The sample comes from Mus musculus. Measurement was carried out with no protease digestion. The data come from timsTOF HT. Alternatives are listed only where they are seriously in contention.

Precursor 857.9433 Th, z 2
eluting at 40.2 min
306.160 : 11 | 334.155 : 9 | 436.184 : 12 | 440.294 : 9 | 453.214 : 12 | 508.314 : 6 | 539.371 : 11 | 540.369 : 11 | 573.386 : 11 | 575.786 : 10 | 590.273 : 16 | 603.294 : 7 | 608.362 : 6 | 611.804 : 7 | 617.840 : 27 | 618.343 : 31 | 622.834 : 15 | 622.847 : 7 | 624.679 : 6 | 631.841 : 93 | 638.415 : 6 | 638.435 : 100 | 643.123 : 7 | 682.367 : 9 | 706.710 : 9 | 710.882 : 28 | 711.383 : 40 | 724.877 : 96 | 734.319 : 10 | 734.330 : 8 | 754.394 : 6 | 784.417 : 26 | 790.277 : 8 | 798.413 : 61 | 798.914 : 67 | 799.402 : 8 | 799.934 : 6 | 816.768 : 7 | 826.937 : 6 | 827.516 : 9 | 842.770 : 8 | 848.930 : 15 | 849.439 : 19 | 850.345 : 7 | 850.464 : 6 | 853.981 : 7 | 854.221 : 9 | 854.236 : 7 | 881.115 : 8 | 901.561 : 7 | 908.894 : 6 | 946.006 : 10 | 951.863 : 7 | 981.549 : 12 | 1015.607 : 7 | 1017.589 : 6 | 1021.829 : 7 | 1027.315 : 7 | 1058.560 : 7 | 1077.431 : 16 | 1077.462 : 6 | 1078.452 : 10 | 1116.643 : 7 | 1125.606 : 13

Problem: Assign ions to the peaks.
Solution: 306.160 -> internal WF-CO | 334.155 -> internal WF | 440.294 -> b4 | 453.214 -> y3 | 539.371 -> b5 | 590.273 -> y4 | 622.834 -> b12-H2O++ | 631.841 -> b12++ | 638.435 -> b6 | 724.877 -> b13++ | 734.330 -> y6 | 798.413 -> b14++ | 798.914 -> b14++ 13C | 848.930 -> parent-H2O++ | 849.439 -> parent-NH3++ | 981.549 -> b9 | 1077.431 -> y9 | 1125.606 -> b11

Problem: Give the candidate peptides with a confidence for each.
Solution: GRLLVVPMDGSHWFT
Reliability: confident, 99%

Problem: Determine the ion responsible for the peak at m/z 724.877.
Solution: The peak at m/z 724.877 is b13++: the first 13 residues (GRLLVVPMDGSHW), charge 2+.

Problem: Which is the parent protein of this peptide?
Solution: UDP-glucuronosyltransferase 1A7 (Ugt1a7, Q6ZQM8), residues 26 to 40 (not unique: other genes encoding it, 2).

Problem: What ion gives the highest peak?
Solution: m/z 638.435 corresponds to b6, i.e. the first 6 residues (GRLLVV), charge 1+.